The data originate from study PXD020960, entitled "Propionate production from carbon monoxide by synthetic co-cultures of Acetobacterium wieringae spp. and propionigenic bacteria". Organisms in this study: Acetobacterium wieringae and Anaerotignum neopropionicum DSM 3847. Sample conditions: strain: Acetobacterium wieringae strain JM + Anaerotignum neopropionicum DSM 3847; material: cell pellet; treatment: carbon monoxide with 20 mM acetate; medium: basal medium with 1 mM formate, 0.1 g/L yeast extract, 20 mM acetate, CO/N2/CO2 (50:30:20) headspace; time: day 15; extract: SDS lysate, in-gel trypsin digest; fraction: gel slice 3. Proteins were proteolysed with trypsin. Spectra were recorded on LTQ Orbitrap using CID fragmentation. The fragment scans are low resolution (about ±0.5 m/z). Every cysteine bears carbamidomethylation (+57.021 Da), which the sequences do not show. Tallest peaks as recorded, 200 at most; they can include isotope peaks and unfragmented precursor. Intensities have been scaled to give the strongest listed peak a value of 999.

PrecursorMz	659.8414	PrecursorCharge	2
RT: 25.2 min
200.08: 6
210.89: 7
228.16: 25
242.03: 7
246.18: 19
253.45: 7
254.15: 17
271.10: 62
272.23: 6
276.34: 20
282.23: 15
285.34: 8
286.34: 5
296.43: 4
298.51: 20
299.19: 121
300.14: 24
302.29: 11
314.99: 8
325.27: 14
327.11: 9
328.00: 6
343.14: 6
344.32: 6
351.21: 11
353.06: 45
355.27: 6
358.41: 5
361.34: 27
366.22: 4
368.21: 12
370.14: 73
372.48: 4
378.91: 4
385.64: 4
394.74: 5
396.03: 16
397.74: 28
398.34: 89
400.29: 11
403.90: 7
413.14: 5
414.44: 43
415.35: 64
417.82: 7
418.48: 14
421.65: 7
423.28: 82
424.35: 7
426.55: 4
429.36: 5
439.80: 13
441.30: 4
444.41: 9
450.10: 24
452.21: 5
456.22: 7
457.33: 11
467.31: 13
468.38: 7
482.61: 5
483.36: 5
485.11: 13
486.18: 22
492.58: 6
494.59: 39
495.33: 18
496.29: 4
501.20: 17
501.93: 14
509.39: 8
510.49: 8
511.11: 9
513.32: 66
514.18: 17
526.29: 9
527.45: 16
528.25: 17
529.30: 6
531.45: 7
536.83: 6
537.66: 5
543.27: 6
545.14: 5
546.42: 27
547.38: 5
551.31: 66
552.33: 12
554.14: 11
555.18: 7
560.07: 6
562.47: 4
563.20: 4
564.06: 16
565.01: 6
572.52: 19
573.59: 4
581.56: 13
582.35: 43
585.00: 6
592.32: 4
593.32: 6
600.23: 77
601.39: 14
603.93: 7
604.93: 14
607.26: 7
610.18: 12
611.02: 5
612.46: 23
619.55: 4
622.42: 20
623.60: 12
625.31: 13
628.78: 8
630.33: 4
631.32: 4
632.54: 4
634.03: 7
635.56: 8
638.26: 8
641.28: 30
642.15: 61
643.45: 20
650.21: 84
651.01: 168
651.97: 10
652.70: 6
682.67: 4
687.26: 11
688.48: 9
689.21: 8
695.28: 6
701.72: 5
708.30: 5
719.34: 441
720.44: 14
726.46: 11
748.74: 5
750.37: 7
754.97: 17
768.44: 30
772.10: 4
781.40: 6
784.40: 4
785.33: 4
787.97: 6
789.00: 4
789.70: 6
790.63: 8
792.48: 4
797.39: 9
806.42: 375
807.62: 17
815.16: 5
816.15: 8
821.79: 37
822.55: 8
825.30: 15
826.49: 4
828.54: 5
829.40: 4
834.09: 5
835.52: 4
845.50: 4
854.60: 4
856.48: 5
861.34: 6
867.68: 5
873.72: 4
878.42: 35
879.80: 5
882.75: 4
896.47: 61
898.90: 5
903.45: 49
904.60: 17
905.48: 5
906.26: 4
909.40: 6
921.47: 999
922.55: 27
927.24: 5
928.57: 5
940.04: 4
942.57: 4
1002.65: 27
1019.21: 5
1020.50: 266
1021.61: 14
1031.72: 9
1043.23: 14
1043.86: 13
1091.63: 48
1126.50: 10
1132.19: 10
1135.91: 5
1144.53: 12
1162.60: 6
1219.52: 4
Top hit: VGAAVDSPAGAFTR
P(correct): 99%
Mods: none
Calculated mass: 1317.6677 Da
Precursor mass error: +0.4 ppm
Matched intensity: 64%
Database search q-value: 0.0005
Protein: Clostridial hydrophobic W (FXB42_07820, A0A5D0WNU2)
Location: 1090-1103
Protein's organism: Acetobacterium wieringae
Order not fixed by the main ion series: V1-A3, P8-A9, G10-A11, F12-R14
What each peak is:
- y9, 921.47
- y7, 719.34
- y8, 806.42
- y10, 1020.50
- precursor-H2O²⁺, 651.01
- b4, 299.19
- b5, 398.34
- y3, 423.28
- b7, 600.23
- y5, 551.31
- b6, 513.32
- a4, 271.10
- b11, 896.47
- y9-H2O, 903.45
- y11, 1091.63
- b7-H2O, 582.35
- b11-H2O, 878.42
- b9, 768.44
- y10-H2O, 1002.65
- y9 M+1, 922.55
- y11²⁺, 546.42
- b3, 228.16
- y8 M+1, 807.62
- b6 M+1, 514.18
- y9-H2O M+1, 904.60
- y7 M+1, 720.44
- y10 M+1, 1021.61
- b7 M+1, 601.39
- y5 M+1, 552.33
- y3 M+1, 424.35